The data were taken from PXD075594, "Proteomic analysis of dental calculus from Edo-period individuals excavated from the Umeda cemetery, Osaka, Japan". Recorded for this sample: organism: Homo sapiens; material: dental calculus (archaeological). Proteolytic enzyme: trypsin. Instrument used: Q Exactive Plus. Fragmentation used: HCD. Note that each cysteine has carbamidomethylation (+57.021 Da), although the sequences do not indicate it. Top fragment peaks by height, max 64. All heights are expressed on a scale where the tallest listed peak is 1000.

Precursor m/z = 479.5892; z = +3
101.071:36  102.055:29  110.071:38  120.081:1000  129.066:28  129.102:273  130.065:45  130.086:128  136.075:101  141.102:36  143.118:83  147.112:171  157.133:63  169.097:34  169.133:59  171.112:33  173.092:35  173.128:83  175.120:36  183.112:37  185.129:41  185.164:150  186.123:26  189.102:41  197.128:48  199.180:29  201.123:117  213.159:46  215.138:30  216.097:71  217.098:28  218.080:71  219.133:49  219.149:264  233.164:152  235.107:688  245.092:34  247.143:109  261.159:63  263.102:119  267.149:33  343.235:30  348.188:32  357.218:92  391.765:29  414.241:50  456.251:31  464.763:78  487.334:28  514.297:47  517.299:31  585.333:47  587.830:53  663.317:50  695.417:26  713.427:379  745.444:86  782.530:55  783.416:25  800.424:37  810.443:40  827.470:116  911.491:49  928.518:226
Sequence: DFFVTNPERLAK - secure, 99%
Modifications: none
Mass error: -0.1 ppm
Observed mass: 1435.746 Da
Specificity: one end was not made by the enzyme
Residues whose order the peaks leave open: D1-F2, P7-E8, R9-A11
Fragment matches:
101.071:36 [?]  102.055:29 [imm(E)]  110.071:38 [?]  120.081:1000 [imm(F)]  129.066:28 [?]  129.102:273 [y1-H2O]  130.065:45 [?]  130.086:128 [y1-NH3]  136.075:101 [?]  141.102:36 [?]  143.118:83 [?]  147.112:171 [y1]  157.133:63 [int(LA-CO)]  169.097:34 [?]  169.133:59 [?]  171.112:33 [?]  173.092:35 [?]  173.128:83 [?]  175.120:36 [?]  183.112:37 [?]  185.129:41 [int(LA)]  185.164:150 [?]  186.123:26 [?]  189.102:41 [?]  197.128:48 [?]  199.180:29 [?]  201.123:117 [y2-NH3]  213.159:46 [?]  215.138:30 [?]  216.097:71 [int(TN)]  217.098:28 [?]  218.080:71 [?]  219.133:49 [?]  219.149:264 [int(FV-CO)]  233.164:152 [?]  235.107:688 [a2]  245.092:34 [b2-H2O]  247.143:109 [int(FV)]  261.159:63 [?]  263.102:119 [b2]  267.149:33 [?]  343.235:30 [?]  348.188:32 [?]  357.218:92 [y6++]  391.765:29 [?]  414.241:50 [y7++]  456.251:31 [y8-NH3++]  464.763:78 [y8++]  487.334:28 [y4]  514.297:47 [y9++]  517.299:31 [?]  585.333:47 [?]  587.830:53 [y10++]  663.317:50 [?]  695.417:26 [y6-H2O]  713.427:379 [y6]  745.444:86 [?]  782.530:55 [?]  783.416:25 [?]  800.424:37 [?]  810.443:40 [y7-NH3]  827.470:116 [y7]  911.491:49 [y8-NH3]  928.518:226 [y8]